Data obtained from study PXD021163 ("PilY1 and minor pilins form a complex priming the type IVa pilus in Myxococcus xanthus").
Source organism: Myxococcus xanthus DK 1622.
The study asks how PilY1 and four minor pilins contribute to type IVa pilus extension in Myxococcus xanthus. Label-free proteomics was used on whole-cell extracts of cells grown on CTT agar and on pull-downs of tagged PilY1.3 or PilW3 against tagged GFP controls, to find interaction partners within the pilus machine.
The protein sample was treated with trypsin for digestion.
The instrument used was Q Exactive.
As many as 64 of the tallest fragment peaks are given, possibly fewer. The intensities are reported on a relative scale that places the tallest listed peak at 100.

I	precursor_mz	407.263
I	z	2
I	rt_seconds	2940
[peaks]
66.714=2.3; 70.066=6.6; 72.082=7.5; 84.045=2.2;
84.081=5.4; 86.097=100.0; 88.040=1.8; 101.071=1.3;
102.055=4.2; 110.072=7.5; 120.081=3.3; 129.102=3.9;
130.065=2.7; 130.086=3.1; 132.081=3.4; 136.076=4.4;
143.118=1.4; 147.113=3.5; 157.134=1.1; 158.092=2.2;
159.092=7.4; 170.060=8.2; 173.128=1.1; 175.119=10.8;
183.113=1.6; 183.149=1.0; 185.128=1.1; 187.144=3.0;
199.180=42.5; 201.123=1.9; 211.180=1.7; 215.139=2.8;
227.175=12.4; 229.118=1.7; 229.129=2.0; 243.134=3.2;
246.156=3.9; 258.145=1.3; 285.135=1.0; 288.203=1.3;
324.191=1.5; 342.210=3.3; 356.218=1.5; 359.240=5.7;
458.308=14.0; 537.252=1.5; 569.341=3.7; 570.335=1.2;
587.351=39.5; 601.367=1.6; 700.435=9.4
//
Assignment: LLEVLAR - very high, 99%
Modified residues: none | Share of listed intensity explained: 77% | Bonds covered: 6 of 6 | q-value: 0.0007 | Neutral mass: 812.511 Da
Fragment assignments: 175.119 (y1), 246.156 (y2), 359.240 (y3), 458.308 (y4), 587.351 (y5), 700.435 (y6), 227.175 (b2), 356.218 (b3), 158.092 (y1-NH3), 229.129 (y2-NH3), 342.210 (y3-NH3), 569.341 (y5-H2O), 199.180 (a2), 157.134 (internal-LA-CO), 185.128 (internal-LA), 201.123 (internal-EV-CO), 215.139 (internal-LE-CO), 229.118 (internal-EV), 243.134 (internal-LE), 72.082 (V immonium), 84.045 (E-H2O immonium), 86.097 (L/I immonium), 102.055 (E immonium)